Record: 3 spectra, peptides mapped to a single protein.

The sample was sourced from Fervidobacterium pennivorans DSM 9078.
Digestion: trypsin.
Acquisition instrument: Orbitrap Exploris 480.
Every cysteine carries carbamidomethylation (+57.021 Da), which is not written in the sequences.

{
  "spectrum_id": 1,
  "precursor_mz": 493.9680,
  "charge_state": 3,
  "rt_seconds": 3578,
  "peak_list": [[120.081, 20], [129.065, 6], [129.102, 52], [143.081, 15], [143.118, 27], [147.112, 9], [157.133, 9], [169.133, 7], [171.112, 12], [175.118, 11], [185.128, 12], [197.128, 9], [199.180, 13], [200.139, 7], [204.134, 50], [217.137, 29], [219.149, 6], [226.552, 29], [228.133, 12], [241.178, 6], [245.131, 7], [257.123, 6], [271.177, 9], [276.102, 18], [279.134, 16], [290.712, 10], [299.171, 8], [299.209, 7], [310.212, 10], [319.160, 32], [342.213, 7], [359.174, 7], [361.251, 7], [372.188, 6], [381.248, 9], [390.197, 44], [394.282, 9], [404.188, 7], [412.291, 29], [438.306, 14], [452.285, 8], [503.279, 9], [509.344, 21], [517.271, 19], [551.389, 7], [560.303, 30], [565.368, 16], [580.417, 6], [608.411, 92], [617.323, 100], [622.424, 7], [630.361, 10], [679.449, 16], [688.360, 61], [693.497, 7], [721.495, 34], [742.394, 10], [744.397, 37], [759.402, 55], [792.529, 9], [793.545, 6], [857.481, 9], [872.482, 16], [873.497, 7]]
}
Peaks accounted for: 129.065 = AG internal, 129.102 = y1-18, 143.081 = AA internal, 143.118 = a2, 147.112 = y1, 157.133 = IA-28 internal, 169.133 = PV-28 internal, 171.112 = b2, 185.128 = IA internal, 197.128 = PV internal, 204.134 = y2, 228.133 = GGI internal, 257.123 = AAGG internal, 299.171 = AGGI internal, 299.209 = b3, 310.212 = IPV internal, 319.160 = y3, 361.251 = b7^2, 372.188 = y4-18, 381.248 = PVIA internal, 390.197 = y4, 394.282 = b4-18, 412.291 = b4, 438.306 = VKIP internal, 452.285 = b10-17^2, 503.279 = y5, 509.344 = b5, 560.303 = y6, 580.417 = a6, 608.411 = b6, 617.323 = y7, 688.360 = y8, 693.497 = a7, 721.495 = b7, 759.402 = y9, 792.529 = b8, 872.482 = y10
Peptide candidates: {"AVKIPVIAAGGIADGK": "99%"}
Probably mixed in: MLNILNDR (2+, m/z 494.77): 175.118 = y1, 245.131 = b2, 359.174 = b3, 404.188 = y3, 517.271 = y4, 744.397 = y6, 857.481 = y7

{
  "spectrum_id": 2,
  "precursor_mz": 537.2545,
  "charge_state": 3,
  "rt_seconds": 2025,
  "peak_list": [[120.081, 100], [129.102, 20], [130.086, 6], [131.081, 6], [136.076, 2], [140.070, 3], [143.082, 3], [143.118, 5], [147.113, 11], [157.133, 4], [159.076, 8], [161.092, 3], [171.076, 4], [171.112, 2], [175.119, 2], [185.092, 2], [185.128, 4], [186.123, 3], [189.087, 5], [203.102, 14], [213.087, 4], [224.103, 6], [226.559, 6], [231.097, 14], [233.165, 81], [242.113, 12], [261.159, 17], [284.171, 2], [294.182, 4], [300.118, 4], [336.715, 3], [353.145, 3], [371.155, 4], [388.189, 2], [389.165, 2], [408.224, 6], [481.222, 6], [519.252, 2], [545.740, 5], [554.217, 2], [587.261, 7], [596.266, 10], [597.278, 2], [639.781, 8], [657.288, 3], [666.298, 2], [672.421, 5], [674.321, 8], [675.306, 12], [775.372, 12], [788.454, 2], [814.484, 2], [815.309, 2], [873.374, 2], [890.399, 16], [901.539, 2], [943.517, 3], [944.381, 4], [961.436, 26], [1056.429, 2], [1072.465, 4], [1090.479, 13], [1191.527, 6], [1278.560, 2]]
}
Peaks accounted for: 120.081 = imm. F, 129.102 = y1-18, 130.086 = y1-17, 131.081 = AS-28 internal, 147.113 = y1, 157.133 = IA-28 internal, 159.076 = AS internal, 161.092 = ST-28 internal, 171.076 = ST-18 internal, 185.128 = IA internal, 189.087 = ST internal, 203.102 = TE-28 internal, 213.087 = TE-18 internal, 231.097 = TE internal, 233.165 = a2, 261.159 = b2, 294.182 = y2, 388.189 = y6^2, 389.165 = ASTE internal, 408.224 = y3, 481.222 = y8^2, 519.252 = y4-18, 545.740 = y9^2, 587.261 = y10-18^2, 596.266 = y10^2, 639.781 = y11^2, 666.298 = y12-18^2, 674.321 = y5, 675.306 = y12^2, 775.372 = y6, 873.374 = y7-17, 890.399 = y7, 961.436 = y8, 1072.465 = y9-18, 1090.479 = y9, 1191.527 = y10, 1278.560 = y11
Peptide candidates: {"FIASTEADTHENFK": "99%"}

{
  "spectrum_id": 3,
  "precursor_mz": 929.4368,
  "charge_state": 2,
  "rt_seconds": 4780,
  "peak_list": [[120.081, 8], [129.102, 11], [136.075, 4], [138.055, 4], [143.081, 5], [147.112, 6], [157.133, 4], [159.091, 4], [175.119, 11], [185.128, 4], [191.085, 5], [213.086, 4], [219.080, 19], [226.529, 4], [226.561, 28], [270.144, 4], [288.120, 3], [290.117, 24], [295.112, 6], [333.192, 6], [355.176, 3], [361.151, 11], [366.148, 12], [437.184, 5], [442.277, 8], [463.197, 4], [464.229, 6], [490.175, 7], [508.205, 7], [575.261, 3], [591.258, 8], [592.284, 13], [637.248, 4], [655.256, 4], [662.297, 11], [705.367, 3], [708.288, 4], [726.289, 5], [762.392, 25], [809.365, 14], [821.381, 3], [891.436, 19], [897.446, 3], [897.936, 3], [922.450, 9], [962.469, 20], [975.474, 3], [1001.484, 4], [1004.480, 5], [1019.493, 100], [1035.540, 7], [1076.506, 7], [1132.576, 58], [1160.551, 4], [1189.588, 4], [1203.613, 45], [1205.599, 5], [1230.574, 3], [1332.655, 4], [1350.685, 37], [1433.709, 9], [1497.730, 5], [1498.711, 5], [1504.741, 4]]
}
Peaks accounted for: 120.081 = imm. F, 143.081 = AA internal, 157.133 = AL-28 internal, 175.119 = y1, 185.128 = AL internal, 191.085 = a2, 219.080 = b2, 290.117 = b3, 295.112 = M(ox)F internal, 333.192 = y3, 361.151 = b4, 366.148 = AM(ox)F internal, 437.184 = AAM(ox)F internal, 464.229 = y4, 490.175 = b5-18, 575.261 = y5-17, 591.258 = b6-64, 592.284 = y5, 637.248 = b6-18, 655.256 = b6, 662.297 = b7-64, 705.367 = y6, 708.288 = b7-18, 726.289 = b7, 762.392 = y7, 891.436 = y8, 962.469 = y9, 1001.484 = y10-18, 1019.493 = y10, 1132.576 = y11, 1203.613 = y12, 1350.685 = y13, 1433.709 = y14-64, 1497.730 = y14
Peptide candidates: {"SMAAM(ox)FALGAEGIQMGTR": "99%"}

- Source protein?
  Enoyl-(Acyl-carrier-protein) reductase II (Ferpe_0889, H9UBV8).

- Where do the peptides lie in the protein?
  AVKIPVIAAGGIADGK (164-179), SMAAMFALGAEGIQMGTR (180-197), FIASTEADTHENFK (198-211).

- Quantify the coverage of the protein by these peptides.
  Covered: 48 of 315 residues = 15%.